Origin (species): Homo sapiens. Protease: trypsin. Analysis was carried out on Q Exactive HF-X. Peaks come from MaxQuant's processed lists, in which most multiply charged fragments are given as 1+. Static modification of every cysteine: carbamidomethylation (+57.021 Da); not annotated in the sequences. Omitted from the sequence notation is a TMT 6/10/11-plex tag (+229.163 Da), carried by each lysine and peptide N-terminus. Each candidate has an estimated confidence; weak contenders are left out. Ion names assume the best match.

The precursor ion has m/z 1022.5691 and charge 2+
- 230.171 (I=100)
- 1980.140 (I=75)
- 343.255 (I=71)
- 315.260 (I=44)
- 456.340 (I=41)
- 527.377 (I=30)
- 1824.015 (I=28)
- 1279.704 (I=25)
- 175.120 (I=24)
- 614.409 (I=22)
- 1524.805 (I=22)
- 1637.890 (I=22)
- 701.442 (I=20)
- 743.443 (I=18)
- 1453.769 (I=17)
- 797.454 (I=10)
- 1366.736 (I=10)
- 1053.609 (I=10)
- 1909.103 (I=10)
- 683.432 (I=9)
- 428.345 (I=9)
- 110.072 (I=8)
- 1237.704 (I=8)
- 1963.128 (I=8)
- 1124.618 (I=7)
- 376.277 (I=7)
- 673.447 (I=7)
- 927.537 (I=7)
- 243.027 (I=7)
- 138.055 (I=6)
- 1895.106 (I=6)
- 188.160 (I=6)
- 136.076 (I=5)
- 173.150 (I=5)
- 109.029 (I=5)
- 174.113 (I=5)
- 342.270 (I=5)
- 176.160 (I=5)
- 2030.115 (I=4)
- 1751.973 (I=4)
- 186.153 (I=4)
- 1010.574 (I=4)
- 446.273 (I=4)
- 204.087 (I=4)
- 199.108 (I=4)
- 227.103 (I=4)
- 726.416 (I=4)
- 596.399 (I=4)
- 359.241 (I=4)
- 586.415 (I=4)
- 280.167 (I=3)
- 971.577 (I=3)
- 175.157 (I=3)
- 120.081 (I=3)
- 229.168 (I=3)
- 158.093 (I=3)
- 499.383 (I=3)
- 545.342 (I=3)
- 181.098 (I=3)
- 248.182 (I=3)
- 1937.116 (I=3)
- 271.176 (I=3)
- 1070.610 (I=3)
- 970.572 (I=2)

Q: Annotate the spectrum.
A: 230.17 tag ion, 343.26 b1, 315.26 a1, 456.34 b2, 527.38 b3, 1279.70 y12-CH4SO, 175.12 y1, 614.41 b4, 1524.81 y15-CH4SO, 1637.89 y16-CH4SO, 701.44 b5, 743.44 y7, 1453.77 y14-CH4SO, 1366.74 y13-CH4SO, 1053.61 y10-CH4SO, 683.43 b5-H2O, 428.35 a2, 1237.70 b10-CH4SO, 1124.62 b9-CH4SO, 673.45 a5, 927.54 b7, 1010.57 b8-CH4SO, 446.27 y4, 726.42 y7-NH3, 596.40 b4-H2O, 359.24 y3, 586.42 a4, 158.09 y1-NH3, 499.38 a3, 545.34 y5, 271.18 y2-NH3, 970.57 y9

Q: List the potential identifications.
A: IIASSPEM[Oxidation]NLPTVSALR
P(correct): 0.99

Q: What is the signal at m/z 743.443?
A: Identity of m/z 743.443: y7 - the last 7 residues (PTVSALR), charge 1+.

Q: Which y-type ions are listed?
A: y1, y3, y4, y5, y7 and y9.